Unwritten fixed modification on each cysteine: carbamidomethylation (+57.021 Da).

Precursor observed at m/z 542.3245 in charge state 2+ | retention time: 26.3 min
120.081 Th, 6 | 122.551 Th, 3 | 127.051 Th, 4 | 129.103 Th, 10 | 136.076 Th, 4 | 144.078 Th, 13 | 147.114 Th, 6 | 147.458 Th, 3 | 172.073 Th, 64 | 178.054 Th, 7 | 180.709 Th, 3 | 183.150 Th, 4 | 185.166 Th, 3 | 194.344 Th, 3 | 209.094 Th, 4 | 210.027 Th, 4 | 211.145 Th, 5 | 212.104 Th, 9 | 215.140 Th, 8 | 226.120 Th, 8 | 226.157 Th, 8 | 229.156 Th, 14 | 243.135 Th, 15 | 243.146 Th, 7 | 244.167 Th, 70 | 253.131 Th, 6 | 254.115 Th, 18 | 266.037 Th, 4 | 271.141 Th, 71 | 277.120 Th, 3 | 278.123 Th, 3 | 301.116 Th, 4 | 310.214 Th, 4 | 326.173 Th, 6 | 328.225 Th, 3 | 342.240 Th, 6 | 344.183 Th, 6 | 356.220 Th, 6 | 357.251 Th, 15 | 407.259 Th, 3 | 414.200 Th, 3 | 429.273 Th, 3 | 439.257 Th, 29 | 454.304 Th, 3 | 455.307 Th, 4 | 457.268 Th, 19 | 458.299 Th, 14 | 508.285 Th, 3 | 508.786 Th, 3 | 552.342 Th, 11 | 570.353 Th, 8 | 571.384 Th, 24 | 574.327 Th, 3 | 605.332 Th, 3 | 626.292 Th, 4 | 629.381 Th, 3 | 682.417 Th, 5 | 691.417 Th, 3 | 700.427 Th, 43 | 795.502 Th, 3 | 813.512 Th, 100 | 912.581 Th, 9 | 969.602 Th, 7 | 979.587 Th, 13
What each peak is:
- y1-18, 129.10
- a2, 144.08
- y1, 147.11
- b2, 172.07
- internal-LP-28, 183.15
- internal-LP, 211.15
- internal-IT, 215.14
- y2-18, 226.16
- internal-LE, 243.14
- a3, 243.15
- y2, 244.17
- b3-18, 253.13
- b3-17, 254.12
- b3, 271.14
- internal-ITL-18, 310.21
- internal-EIT-18, 326.17
- internal-ITL, 328.23
- internal-EIT, 344.18
- internal-LEI, 356.22
- y3, 357.25
- y7^2, 407.26
- internal-LEIT, 457.27
- y4, 458.30
- y5, 571.38
- y6-18, 682.42
- y6, 700.43
- y7-18, 795.50
- y7, 813.51
- y8, 912.58
- y9, 969.60
ID: NGVLEITLPK
Assignment confidence: 99%
Competing matches: none close
Error: +0.8 ppm | Explained intensity: 75% | Bonds covered: 9 of 9 | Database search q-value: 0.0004 | Measured neutral mass: 1082.634 Da | Residues whose order the peaks leave open: none

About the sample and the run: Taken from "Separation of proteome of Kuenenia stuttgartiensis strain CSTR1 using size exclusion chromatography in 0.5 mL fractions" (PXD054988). Derived from Candidatus Kuenenia stuttgartensis. The sample: run type: fraction series; strain: CSTR1; material: cell extract; extract: size exclusion fraction F4 (0.5 mL); fraction: F4. Cleaved with trypsin. Recorded with HCD fragmentation (instrument: Orbitrap Fusion).